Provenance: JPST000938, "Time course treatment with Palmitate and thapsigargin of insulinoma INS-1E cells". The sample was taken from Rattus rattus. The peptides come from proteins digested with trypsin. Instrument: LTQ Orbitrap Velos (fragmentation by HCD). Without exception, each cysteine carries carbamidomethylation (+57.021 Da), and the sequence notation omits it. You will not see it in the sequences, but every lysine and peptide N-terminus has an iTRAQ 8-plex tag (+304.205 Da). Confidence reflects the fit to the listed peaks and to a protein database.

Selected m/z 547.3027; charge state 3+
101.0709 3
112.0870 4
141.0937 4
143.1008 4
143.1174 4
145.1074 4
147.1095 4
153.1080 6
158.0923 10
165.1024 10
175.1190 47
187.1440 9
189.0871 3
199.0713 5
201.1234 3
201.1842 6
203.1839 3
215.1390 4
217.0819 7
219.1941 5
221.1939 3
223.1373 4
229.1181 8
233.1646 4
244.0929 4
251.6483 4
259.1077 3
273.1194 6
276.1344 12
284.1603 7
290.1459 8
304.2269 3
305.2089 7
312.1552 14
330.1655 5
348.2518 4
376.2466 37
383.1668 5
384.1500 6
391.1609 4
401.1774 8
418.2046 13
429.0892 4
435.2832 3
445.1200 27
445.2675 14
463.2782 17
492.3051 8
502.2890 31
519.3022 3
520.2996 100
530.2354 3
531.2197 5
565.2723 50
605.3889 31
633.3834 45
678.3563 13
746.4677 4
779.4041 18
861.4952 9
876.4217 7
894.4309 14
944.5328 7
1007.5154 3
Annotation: y1 (175.1190) | y2 (290.1459) | y3 (418.2046) | y4 (565.2723) | y5 (678.3563) | y6 (779.4041) | y7 (894.4309) | y8 (1007.5154) | b1 (376.2466) | b2 (463.2782) | b3 (520.2996) | b4 (633.3834) | b5 (746.4677) | b6 (861.4952) | y1-NH3 (158.0923) | y2-NH3 (273.1194) | y3-NH3 (401.1774) | y7-H2O (876.4217) | b2-H2O (445.2675) | b3-H2O (502.2890) | b7-H2O (944.5328) | a1 (348.2518) | a2 (435.2832) | a3 (492.3051) | a4 (605.3889) | TL-CO internal (187.1440) | DT-CO internal (189.0871) | DT-H2O internal (199.0713) | ID-CO internal (201.1234) | TL internal (215.1390) | DT internal (217.0819) | ID internal (229.1181) | QD internal (244.0929) | FQ internal (276.1344) | IDT-H2O internal (312.1552) | IDT internal (330.1655) | FQD internal (391.1609) | Imm-Q (101.0709) | Imm-R-NH3 (112.0870) | tag ion (305.2089)
Proposed sequence: ASGIIDTLFQDR (prob. 0.99)
PTMs: only the fixed ones
Formula: C65[13C]7H118N19[15N]O23
Calculated monoisotopic mass: 1638.8884 Da
Matched intensity: 82%
Backbone bonds with an ion: 11 of 11
Measured neutral mass: 1638.886 Da
Order taken from the database: none